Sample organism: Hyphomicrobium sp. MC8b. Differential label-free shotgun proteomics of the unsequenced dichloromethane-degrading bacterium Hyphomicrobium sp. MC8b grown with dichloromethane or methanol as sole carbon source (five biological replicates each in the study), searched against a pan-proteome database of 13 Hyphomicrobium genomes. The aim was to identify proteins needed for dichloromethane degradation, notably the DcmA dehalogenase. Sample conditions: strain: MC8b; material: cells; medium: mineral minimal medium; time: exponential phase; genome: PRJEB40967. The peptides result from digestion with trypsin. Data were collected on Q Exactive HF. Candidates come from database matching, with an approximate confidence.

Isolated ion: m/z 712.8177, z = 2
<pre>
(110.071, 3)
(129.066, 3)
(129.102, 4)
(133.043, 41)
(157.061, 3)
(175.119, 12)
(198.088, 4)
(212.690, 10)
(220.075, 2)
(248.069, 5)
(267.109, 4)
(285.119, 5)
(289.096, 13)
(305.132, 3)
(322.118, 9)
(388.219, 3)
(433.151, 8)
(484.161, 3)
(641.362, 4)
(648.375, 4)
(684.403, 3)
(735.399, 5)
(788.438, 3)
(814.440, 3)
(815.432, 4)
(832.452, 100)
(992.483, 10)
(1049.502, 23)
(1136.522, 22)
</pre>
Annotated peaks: 175.12 -> y1 +R, 735.40 -> y7, 832.45 -> y8 +P, 992.48 -> y9 +C(cam), 1049.50 -> y10 +G, 129.07 -> b2 +GA, 289.10 -> b3 +C(cam), 433.15 -> b5 +SG, 814.44 -> y8-H2O, 815.43 -> y8-NH3, 220.08 -> internal-C(cam)S-CO, 248.07 -> internal-C(cam)S, 133.04 -> Imm-C(cam)
Potential peptides:
* GAC(cam)SGC(cam)PSSTATLR (confidence 0.99)
Mods: carbamidomethylation on C3 and carbamidomethylation on C6
Molecular formula: C54H93N19O22S2